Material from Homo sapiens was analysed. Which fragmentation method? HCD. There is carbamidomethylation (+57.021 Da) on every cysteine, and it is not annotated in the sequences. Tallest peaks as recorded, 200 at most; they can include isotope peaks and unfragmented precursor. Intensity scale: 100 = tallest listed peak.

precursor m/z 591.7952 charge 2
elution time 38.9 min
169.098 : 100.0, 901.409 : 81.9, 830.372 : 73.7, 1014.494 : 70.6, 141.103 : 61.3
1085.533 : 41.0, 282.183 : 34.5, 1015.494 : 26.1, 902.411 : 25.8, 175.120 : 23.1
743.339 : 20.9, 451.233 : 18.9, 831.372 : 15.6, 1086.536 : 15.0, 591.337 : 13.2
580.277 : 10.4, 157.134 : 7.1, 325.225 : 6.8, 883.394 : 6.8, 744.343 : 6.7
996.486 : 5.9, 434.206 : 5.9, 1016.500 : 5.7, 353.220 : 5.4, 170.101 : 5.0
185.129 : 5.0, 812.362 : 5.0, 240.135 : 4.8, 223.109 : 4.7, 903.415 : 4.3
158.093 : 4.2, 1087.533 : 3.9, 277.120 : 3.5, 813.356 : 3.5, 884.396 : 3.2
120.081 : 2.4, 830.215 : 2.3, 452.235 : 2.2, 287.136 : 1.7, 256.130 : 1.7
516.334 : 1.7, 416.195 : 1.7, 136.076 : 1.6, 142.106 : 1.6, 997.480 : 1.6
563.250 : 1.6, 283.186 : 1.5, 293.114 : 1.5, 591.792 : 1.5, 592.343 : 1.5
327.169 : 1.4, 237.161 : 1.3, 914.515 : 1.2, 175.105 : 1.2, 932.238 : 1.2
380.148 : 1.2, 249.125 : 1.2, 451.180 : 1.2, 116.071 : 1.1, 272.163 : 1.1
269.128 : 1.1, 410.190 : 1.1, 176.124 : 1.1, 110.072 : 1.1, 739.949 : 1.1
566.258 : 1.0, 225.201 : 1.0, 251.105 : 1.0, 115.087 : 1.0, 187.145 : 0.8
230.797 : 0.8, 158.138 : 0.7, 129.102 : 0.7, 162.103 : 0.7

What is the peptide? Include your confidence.
PALASYEFER
P(correct): 0.99

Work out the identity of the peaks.
b2+ at 169.098, y7+ at 901.409, y6+ at 830.372, y8+ at 1014.494, a2+ at 141.103, y9+ at 1085.533, b3+ at 282.183, y8+ M+1 at 1015.494, y7+ M+1 at 902.411, y1+ at 175.120, y5+ at 743.339, y3+ at 451.233, y6+ M+1 at 831.372, y9+ M+1 at 1086.536, y4+ at 580.277, int. AL-CO at 157.134, a4+ at 325.225, y7-H2O+ at 883.394, y5+ M+1 at 744.343, y8-H2O+ at 996.486, y3-NH3+ at 434.206, y8+ M+2 at 1016.500, b4+ at 353.220, b2+ M+1 at 170.101, int. AL at 185.129, y6-H2O+ at 812.362, int. SY-CO at 223.109, y7+ M+2 at 903.415, y1-NH3+ at 158.093, y9+ M+2 at 1087.533, int. EF at 277.120, y7-H2O+ M+1 at 884.396, imm F at 120.081, y3+ M+1 at 452.235, y2-NH3+ at 287.136, imm Y at 136.076, a2+ M+1 at 142.106, y4-NH3+ at 563.250, b3+ M+1 at 283.186, int. YE at 293.114, prec++ at 591.792, int. SYE at 380.148, int. EF-CO at 249.125, int. LAS at 272.163, y1+ M+1 at 176.124, int. SY at 251.105, int. AL-CO M+1 at 158.138

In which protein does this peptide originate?
Centrosomal protein of 76 kDa (CEP76, Q8TAP6), residues 559 to 568.

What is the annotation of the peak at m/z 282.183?
The peak at m/z 282.183 belongs to b3+, i.e. the first 3 residues (PAL), charge 1+.

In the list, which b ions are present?
b2, b3 and b4.